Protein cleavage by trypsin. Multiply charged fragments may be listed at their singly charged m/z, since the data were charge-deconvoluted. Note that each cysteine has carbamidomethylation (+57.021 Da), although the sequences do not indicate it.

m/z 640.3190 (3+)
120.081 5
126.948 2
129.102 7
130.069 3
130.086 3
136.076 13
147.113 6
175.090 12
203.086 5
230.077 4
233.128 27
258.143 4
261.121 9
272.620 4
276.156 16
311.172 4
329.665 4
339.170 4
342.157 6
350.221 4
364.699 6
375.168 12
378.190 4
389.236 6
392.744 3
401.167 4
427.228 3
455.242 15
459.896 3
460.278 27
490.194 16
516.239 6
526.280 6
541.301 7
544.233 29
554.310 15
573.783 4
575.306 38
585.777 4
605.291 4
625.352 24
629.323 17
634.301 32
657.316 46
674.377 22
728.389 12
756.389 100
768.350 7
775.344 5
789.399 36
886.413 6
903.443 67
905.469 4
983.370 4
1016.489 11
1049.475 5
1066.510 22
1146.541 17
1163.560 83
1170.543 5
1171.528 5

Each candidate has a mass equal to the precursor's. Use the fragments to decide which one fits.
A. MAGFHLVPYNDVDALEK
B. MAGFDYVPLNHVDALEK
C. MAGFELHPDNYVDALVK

A
The counts of b and y ions that match are 17 for A, 7 for B and 2 for C.

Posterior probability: 99%
Interpreted peaks:
* 147.113 = y1
* 276.156 = y2
* 389.236 = y3
* 460.278 = y4
* 575.306 = y5
* 674.377 = y6
* 789.399 = y7
* 903.443 = y8
* 1066.510 = y9
* 1163.560 = y10
* 203.086 = b2
* 544.233 = b5
* 272.620 = b5 2+
* 657.316 = b6
* 756.389 = b7
* 427.228 = b8 2+
* 1016.489 = b9
* 129.102 = y1-H2O
* 130.086 = y1-NH3
* 258.143 = y2-H2O
* 130.069 = y2-NH3 2+
* 886.413 = y8-NH3
* 1049.475 = y9-NH3
* 1146.541 = y10-NH3
* 175.090 = a2
* 516.239 = a5
* 629.323 = a6
* 728.389 = a7
* 230.077 = int ND
* 342.157 = int GFH
* 350.221 = int HLV
* 375.168 = int PYN
* 401.167 = int DVDA
* 455.242 = int GFHL
* 490.194 = int PYND
* 120.081 = Imm-F
* 136.076 = Imm-Y